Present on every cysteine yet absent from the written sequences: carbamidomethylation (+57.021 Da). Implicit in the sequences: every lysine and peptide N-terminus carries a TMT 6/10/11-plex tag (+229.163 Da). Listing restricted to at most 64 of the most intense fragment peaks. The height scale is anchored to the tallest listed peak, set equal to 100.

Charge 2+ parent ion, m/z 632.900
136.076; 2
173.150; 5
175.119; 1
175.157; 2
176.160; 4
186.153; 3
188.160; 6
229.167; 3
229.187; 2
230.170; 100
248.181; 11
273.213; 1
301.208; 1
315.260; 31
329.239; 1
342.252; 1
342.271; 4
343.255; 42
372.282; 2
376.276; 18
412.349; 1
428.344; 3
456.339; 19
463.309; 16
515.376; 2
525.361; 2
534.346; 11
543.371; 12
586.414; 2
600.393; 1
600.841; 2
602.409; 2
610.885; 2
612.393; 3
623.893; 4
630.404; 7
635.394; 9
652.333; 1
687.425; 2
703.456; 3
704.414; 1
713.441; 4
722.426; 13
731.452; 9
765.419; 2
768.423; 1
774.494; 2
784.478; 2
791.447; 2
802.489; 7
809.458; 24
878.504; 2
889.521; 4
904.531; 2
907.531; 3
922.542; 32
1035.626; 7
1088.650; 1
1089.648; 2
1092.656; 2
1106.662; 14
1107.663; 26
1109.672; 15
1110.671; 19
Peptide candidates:
1. ILSSTASK: 99%
Modifications: only the fixed ones
Calculated monoisotopic mass: 1263.7804 Da
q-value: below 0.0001
Organism: Mus musculus
Neutral mass: 1263.785 Da
Ion assignments:
230.170  cleaved tag
315.260  a1
343.255  b1
376.276  y1
428.344  a2
456.339  b2
463.309  y2
515.376  a3
525.361  b3-H2O
534.346  y3
543.371  b3
602.409  a4
612.393  b4-H2O
623.893  precursor-H2O^2
630.404  b4
635.394  y4
703.456  a5
704.414  y5-H2O
713.441  b5-H2O
722.426  y5
731.452  b5
774.494  a6
784.478  b6-H2O
791.447  y6-H2O
802.489  b6
809.458  y6
889.521  b7
904.531  y7-H2O
922.542  y7

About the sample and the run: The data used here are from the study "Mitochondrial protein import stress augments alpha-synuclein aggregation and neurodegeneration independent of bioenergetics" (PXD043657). The origin of the sample is Mus musculus. Experimental condition: material: spinal cord, Triton X-100 insoluble fraction; extract: 0.5% Triton X-100 insoluble fraction. The peptides come from proteins digested with trypsin. Mass spectrometer: Orbitrap Fusion Lumos.